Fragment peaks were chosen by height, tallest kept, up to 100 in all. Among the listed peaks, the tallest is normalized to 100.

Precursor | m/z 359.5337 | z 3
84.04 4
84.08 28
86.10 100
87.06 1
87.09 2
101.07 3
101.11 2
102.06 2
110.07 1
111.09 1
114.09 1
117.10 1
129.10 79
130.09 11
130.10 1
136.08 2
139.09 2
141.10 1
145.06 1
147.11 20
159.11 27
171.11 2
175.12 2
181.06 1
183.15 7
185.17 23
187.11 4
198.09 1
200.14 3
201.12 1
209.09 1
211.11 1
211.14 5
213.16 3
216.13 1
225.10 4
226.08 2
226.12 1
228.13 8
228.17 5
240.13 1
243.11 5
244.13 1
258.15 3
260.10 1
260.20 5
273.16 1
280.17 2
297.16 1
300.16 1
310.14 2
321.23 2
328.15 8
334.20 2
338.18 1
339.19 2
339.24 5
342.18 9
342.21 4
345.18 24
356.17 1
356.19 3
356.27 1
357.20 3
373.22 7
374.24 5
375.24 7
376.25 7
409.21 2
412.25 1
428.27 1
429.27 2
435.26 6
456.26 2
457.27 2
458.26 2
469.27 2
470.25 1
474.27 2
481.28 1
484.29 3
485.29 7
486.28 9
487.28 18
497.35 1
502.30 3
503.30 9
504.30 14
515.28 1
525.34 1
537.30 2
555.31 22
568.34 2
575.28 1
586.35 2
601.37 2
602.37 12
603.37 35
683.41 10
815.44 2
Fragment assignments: -
First choice: no reliable match
Neutral mass: 1075.579 Da

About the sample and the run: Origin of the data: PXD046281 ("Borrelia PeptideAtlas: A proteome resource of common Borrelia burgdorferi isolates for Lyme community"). Sample: Borreliella burgdorferi. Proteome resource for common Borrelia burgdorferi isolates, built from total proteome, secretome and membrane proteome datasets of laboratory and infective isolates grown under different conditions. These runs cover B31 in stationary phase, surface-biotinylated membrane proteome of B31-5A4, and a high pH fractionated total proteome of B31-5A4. Conditions of this sample: run type: fraction series; strain: B31-5A4; extract: total proteome, high pH reversed-phase fractionation; fraction: fraction 2.